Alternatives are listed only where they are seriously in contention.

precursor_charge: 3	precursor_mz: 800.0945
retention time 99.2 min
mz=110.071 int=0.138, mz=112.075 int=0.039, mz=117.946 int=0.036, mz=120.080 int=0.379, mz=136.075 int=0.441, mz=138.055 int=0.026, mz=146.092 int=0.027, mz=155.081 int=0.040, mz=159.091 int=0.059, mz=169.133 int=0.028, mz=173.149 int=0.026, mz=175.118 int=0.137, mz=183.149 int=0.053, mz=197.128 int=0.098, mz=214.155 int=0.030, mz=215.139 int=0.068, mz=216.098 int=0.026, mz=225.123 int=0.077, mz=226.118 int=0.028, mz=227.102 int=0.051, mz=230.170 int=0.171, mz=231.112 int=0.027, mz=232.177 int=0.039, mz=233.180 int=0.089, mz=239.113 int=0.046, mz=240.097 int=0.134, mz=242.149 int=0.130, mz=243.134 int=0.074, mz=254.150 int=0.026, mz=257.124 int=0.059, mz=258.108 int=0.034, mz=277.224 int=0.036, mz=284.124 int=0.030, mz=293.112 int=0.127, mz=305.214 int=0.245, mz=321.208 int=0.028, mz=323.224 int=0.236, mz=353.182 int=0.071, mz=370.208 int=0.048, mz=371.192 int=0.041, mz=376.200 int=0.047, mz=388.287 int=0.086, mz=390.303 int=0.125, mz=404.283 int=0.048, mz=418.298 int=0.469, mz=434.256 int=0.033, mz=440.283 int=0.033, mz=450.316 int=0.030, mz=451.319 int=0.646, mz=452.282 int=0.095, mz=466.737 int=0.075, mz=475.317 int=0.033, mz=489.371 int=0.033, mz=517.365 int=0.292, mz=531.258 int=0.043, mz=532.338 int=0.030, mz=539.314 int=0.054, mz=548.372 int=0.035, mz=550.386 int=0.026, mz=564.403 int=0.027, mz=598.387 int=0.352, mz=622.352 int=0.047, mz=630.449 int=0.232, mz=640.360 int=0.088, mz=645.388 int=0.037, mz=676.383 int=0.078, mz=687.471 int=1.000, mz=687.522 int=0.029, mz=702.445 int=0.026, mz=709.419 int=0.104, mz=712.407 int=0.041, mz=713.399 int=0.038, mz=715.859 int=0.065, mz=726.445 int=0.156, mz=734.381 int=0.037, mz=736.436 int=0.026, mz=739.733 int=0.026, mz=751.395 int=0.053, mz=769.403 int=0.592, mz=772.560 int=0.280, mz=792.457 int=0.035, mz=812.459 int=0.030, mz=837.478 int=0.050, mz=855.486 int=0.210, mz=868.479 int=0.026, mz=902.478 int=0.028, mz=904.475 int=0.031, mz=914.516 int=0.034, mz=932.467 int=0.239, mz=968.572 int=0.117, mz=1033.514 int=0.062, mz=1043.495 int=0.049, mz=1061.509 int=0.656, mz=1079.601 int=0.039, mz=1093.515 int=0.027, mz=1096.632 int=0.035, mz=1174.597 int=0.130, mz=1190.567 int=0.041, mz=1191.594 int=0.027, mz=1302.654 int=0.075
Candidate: [TMTpro]-FSTEYELQQLEQFK[TMTpro]
Match probability: 99%
Molecular formula: C98[13C]14H170N20[15N]4O33
Mass error: -4.0 ppm
Explained intensity: 53%
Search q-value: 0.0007
Protein: Aminopeptidase N (ANPEP, P15144)
Protein positions: 909-922
Taxon: Homo sapiens
Precursor neutral mass: 2397.262 Da
Assigned peaks: imm. F at 120.08 | imm. Y at 136.08 | internal LQ-CO at 214.16 | internal EL-CO at 215.14 | internal EL-H2O at 225.12 | internal EQ-H2O at 240.10 | internal LQ at 242.15 | internal EL at 243.13 | internal QQ at 257.12 | internal EQ at 258.11 | internal EY at 293.11 | intact tag at 305.21 | internal ELQ-H2O at 353.18 | internal LQQ at 370.21 | internal ELQ at 371.19 | y1 at 451.32 | b1 at 452.28 | b2 at 539.31 | y2 at 598.39 | b3-H2O at 622.35 | b3 at 640.36 | y3-NH3 at 709.42 | y3 at 726.45 | b4-H2O at 751.40 | b4 at 769.40 | y4-H2O at 837.48 | y4 at 855.49 | a5 at 904.48 | b5 at 932.47 | y5 at 968.57 | a6 at 1033.51 | b6-H2O at 1043.50 | b6 at 1061.51 | y6-NH3 at 1079.60 | y6 at 1096.63 | b7 at 1174.60 | b8 at 1302.65

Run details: The biological source of the sample is Homo sapiens. The protease used was trypsin. Instrument: Orbitrap Exploris 480 (fragmentation by HCD).